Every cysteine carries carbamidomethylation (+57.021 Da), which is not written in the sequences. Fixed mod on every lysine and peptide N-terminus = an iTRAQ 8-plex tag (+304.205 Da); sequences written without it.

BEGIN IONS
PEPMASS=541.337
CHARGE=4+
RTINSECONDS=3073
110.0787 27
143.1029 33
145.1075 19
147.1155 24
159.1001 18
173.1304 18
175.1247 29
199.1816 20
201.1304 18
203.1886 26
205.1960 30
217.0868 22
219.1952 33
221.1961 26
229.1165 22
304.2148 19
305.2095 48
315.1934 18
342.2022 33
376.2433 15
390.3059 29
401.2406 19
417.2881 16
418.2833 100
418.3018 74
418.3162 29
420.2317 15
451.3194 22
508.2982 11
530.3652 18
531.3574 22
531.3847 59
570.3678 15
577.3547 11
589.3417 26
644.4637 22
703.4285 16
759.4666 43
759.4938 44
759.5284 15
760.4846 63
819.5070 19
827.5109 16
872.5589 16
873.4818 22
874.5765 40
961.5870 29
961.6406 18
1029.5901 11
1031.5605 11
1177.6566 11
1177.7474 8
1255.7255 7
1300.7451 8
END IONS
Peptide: IILDLISESPIKGR
Probability: 99%
Mods: only the fixed ones
Formula: C84[13C]14H172N24[15N]2O27
Calculated mass: 2161.3296 Da
Intensity explained: 33%
Cleavages seen: 7 of 13
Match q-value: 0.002
Taxon: Felis catus
Neutral mass: 2161.319 Da
Marked peaks:
tag ion 305.21
internal ILD 342.20
a1 390.31
b1 418.30
b2 531.38
y8++ 589.34
b3 644.46
b4 759.49
y4-NH3 760.48
b5 872.56
y5 874.58

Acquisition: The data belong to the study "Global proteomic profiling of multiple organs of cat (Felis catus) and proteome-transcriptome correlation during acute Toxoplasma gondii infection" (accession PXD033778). The sample under study is from Felis catus. Conditions of this sample: time: 7 days post-infection. Cleavage enzyme: trypsin. Instrument: TripleTOF 5600.